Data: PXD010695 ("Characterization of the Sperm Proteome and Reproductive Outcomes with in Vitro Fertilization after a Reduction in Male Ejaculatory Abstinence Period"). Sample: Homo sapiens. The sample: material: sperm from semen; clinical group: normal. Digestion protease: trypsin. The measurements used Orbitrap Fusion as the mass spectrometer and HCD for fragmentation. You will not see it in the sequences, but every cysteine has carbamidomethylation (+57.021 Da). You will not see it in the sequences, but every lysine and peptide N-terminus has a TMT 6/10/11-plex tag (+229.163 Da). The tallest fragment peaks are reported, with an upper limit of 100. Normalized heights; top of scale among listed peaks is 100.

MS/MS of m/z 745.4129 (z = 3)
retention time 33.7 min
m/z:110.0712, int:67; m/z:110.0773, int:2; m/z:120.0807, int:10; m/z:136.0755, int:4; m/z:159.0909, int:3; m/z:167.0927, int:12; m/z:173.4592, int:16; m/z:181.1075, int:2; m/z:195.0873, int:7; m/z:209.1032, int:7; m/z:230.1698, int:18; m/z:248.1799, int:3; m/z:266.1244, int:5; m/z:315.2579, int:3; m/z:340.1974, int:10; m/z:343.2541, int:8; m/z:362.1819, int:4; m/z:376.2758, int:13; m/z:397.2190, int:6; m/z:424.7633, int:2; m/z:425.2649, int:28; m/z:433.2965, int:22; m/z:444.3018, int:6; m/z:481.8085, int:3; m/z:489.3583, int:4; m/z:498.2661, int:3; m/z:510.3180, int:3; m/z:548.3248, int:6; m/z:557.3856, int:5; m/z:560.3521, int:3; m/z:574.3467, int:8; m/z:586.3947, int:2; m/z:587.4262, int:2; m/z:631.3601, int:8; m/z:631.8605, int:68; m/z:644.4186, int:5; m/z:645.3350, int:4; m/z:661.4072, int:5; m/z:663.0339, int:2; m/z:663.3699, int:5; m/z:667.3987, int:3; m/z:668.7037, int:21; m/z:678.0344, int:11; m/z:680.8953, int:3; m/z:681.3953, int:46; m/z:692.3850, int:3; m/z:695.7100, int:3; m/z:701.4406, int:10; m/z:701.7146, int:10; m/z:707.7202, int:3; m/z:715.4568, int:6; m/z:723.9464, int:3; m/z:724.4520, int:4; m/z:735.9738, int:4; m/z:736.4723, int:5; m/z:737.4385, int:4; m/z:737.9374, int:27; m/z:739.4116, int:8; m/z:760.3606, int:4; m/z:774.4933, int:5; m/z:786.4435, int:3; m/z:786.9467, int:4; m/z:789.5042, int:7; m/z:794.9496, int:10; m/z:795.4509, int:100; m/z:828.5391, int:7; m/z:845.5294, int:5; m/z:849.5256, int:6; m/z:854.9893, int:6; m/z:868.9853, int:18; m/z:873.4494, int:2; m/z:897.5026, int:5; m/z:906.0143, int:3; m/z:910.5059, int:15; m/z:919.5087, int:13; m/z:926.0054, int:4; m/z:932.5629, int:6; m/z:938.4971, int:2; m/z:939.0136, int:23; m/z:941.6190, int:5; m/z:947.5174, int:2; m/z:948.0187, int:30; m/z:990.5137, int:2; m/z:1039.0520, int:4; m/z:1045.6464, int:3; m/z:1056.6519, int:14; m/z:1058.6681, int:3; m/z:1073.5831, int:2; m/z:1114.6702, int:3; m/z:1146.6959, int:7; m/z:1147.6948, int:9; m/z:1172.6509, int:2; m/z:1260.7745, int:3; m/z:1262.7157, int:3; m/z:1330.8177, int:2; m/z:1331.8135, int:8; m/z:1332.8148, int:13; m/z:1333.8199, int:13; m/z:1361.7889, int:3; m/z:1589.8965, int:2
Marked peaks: 340.1974 y3 | 397.2190 y4 | 498.2661 y5 | 645.3350 y6 | 760.3606 y7 | 873.4494 y8 | 587.4262 b1 | 849.5256 b3 | 425.2649 b3²⁺ | 481.8085 b4²⁺ | 510.3180 b5²⁺ | 1147.6948 b6 | 574.3467 b6²⁺ | 1262.7157 b7 | 631.8605 b7²⁺ | 1361.7889 b8 | 681.3953 b8²⁺ | 737.9374 b9²⁺ | 1589.8965 b10 | 795.4509 b10²⁺ | 868.9853 b11²⁺ | 919.5087 b12²⁺ | 948.0187 b13²⁺ | 786.4435 b10-H2O²⁺ | 910.5059 b12-H2O²⁺ | 939.0136 b13-H2O²⁺ | 739.4116 parent-H2O³⁺ | 167.0927 internal GH-CO | 181.1075 internal HA-CO | 195.0873 internal GH | 209.1032 internal HA | 266.1244 internal GHA | 110.0712 immonium H | 120.0807 immonium F | 230.1698 whole tag | 786.9467 b10-H2O²⁺+i
Interpretation: KFDLGQDVIDFTGHAL
Est. probability: 0.99
Mods: only the fixed ones
Elemental formula: C97[13C]8H162N22[15N]2O29
Calculated monoisotopic mass: 2233.2149 Da
Mass error: +0.9 ppm
Share of listed intensity explained: 61%
Backbone bonds with an ion: 12 of 15
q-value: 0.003
Termini: one end was not made by the enzyme
Residues the ladder does not order: F2-D3, H14-L16